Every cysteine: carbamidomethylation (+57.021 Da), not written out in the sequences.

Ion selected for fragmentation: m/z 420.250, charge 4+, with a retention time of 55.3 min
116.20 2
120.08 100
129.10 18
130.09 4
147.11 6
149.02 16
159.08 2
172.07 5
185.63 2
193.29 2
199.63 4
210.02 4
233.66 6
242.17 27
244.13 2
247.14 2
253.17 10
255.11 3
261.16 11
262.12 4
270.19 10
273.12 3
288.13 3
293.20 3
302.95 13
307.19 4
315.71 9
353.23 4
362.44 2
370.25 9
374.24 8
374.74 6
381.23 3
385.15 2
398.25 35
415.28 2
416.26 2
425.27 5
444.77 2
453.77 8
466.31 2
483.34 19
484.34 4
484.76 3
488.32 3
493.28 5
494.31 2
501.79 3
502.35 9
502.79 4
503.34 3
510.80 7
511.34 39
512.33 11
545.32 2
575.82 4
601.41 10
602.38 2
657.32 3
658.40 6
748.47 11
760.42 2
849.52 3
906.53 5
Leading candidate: LRQIFNGTFVKLNK
Confidence in the match: near certain, 99%
Other possibilities: nothing close
Formula: C78H128N22O19 | Calculated mass: 1676.9726 Da | Intensity explained: 71% | Cleavages seen: 11 of 13 | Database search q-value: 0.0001 | Source protein: Large ribosomal subunit protein uL30 (RPL7, P18124) | Protein positions: 114-127 | Organism: Homo sapiens | Neutral mass: 1676.971 Da | Stretches of unproven order: L1-R2, V10-K11
Fragment annotation:
116.20 2 ?
120.08 100 F immonium
129.10 18 y1-18
130.09 4 y1-17
147.11 6 y1
149.02 16 ?
159.08 2 int. GT
172.07 5 int. NG
185.63 2 ?
193.29 2 ?
199.63 4 b3^2
210.02 4 ?
233.66 6 ?
242.17 27 ?
244.13 2 y2-17
247.14 2 ?
253.17 10 b2-17
255.11 3 int. NGT-18
261.16 11 y2
262.12 4 int. FN
270.19 10 b2
273.12 3 int. NGT
288.13 3 ?
293.20 3 ?
302.95 13 ?
307.19 4 ?
315.71 9 ?
353.23 4 ?
362.44 2 ?
370.25 9 a3
374.24 8 y3
374.74 6 y6^2
381.23 3 b3-17
385.15 2 ?
398.25 35 b3
415.28 2 ?
416.26 2 y7-18^2
425.27 5 y7^2
444.77 2 y8-18^2
453.77 8 y8^2
466.31 2 ?
483.34 19 a4
484.34 4 ?
484.76 3 ?
488.32 3 int. FVKL
493.28 5 ?
494.31 2 b4-17
501.79 3 y9-18^2
502.35 9 ?
502.79 4 ?
503.34 3 ?
510.80 7 y9^2
511.34 39 b4
512.33 11 ?
545.32 2 int. RQIF
575.82 4 y10-17^2
601.41 10 y5
602.38 2 ?
657.32 3 ?
658.40 6 b5
748.47 11 y6
760.42 2 ?
849.52 3 y7
906.53 5 y8

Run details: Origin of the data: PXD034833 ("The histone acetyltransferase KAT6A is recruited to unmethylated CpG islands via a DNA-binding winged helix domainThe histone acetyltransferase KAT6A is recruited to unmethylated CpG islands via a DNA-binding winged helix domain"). Sample organism: Homo sapiens. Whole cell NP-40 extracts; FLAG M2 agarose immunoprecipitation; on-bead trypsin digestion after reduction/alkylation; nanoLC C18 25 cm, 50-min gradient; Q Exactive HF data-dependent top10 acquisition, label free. Sample details: strain: HEK293; material: cells; extract: FLAG immunoprecipitation. Proteins were subjected to digestion with trypsin. Instrument: Q Exactive HF (fragmentation by HCD).